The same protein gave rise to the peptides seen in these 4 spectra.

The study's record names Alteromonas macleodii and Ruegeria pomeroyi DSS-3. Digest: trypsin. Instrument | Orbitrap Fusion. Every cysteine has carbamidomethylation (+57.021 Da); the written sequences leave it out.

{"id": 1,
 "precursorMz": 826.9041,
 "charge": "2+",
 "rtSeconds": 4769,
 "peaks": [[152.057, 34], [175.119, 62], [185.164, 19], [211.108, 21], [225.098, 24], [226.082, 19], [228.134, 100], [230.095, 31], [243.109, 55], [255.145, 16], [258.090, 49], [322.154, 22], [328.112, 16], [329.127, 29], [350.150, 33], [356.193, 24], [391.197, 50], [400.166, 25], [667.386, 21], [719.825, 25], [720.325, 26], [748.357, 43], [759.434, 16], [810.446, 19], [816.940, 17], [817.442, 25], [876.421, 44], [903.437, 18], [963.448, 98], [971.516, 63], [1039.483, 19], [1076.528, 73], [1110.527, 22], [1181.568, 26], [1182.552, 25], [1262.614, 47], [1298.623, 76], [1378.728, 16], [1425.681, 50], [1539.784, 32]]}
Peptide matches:
- VQYWLSQGAQTTDR (almost certain, 99%)
Assignments: 228.134 -> b2 | 963.448 -> y9 | 1076.528 -> y10 | 175.119 -> y1 | 1425.681 -> y12 | 391.197 -> b3 | 1262.614 -> b11 | 876.421 -> y8 | 748.357 -> y7 | 350.150 -> internal YW | 322.154 -> internal YW-CO | 211.108 -> b2-NH3

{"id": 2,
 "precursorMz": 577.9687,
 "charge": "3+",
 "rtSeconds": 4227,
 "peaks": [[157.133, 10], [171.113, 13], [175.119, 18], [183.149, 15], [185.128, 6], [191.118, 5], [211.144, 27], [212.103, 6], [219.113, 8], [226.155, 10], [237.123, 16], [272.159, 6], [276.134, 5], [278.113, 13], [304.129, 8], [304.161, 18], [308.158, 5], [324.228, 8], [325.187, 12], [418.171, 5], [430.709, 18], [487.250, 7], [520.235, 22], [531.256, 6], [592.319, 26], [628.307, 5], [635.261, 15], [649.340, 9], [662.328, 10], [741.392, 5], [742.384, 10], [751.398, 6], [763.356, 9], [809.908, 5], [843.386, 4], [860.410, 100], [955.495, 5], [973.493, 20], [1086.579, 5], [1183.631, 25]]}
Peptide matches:
- LGTYNPLLPKDSEER (almost certain, 99%)
Assignments: 860.410 -> y7 | 211.144 -> internal PL | 592.319 -> y10++ | 1183.631 -> y10 | 520.235 -> y4 | 973.493 -> y8 | 304.161 -> y2 | 430.709 -> y7++ | 175.119 -> y1 | 635.261 -> y5 | 183.149 -> internal PL-CO | 278.113 -> internal YN | 171.113 -> b2 | 325.187 -> internal NPL | 226.155 -> internal PK | 649.340 -> y11++ | 763.356 -> y6 | 324.228 -> internal PLL | 487.250 -> y8++ | 531.256 -> b5-H2O | 212.103 -> internal NP | 272.159 -> b3 | 1086.579 -> y9 | 628.307 -> b6-H2O | 809.908 -> y14++ | 741.392 -> b7-H2O | 843.386 -> y7-NH3

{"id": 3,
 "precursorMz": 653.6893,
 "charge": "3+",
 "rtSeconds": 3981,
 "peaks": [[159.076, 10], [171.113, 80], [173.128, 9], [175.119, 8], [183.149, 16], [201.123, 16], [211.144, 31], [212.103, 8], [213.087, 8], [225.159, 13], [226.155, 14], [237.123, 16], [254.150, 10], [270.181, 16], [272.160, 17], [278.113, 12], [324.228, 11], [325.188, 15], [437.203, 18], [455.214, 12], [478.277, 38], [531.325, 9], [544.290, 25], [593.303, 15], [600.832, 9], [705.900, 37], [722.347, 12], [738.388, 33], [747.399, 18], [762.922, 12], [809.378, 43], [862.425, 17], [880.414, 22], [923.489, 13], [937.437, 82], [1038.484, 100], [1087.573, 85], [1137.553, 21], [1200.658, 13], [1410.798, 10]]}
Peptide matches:
- LGTYNPLLPKDSEERVK (almost certain, 99%)
Assignments: 1087.573 -> y9 | 171.113 -> b2 | 705.900 -> y12++ | 544.290 -> y9++ | 747.399 -> y6 | 862.425 -> y7 | 272.160 -> b3 | 325.188 -> internal NPL | 1200.658 -> y10 | 923.489 -> y16++ | 762.922 -> y13++ | 324.228 -> internal PLL | 1410.798 -> y12 | 254.150 -> b3-H2O | 600.832 -> y10++ | 531.325 -> y4
Likely co-fragmented peptide: VAVTGASEDGVFR [z=2] - 175.119 -> y1 | 270.181 -> b3 | 478.277 -> y4 | 593.303 -> y5 | 722.347 -> y6 | 809.378 -> y7 | 880.414 -> y8 | 937.437 -> y9 | 1038.484 -> y10 | 1137.553 -> y11

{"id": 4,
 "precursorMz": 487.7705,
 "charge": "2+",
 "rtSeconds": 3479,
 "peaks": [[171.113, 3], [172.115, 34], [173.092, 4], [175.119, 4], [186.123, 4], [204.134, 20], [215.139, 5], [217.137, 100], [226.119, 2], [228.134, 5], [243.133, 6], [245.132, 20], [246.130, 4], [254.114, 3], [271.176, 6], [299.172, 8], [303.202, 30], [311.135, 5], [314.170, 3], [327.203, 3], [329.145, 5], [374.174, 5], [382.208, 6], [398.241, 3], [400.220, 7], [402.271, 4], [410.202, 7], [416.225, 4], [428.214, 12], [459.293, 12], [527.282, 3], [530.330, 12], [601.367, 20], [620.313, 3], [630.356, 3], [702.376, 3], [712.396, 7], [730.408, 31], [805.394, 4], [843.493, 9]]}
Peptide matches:
- MLEAAGVVGK (almost certain, 99%)
Assignments: 217.137 -> a2 | 730.408 -> y8 | 303.202 -> y3 | 601.367 -> y7 | 204.134 -> y2 | 245.132 -> b2 | 459.293 -> y5 | 530.330 -> y6 | 843.493 -> y9 | 299.172 -> internal AAGV | 712.396 -> y8-H2O | 243.133 -> internal LE | 329.145 -> internal EAAG | 228.134 -> internal AGV | 215.139 -> internal LE-CO | 374.174 -> b3 | 402.271 -> y4 | 186.123 -> y2-H2O | 314.170 -> internal LEA | 327.203 -> internal AGVV

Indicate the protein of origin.
Small ribosomal subunit protein bS16 (rpsP, Q5LNF2, Ruegeria pomeroyi).

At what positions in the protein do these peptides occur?
LGTYNPLLPKDSEER (37-51), LGTYNPLLPKDSEERVK (37-53), VQYWLSQGAQTTDR (59-72), MLEAAGVVGK (76-85).

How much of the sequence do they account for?
The coverage comes to 41 of 121 residues, or 34%.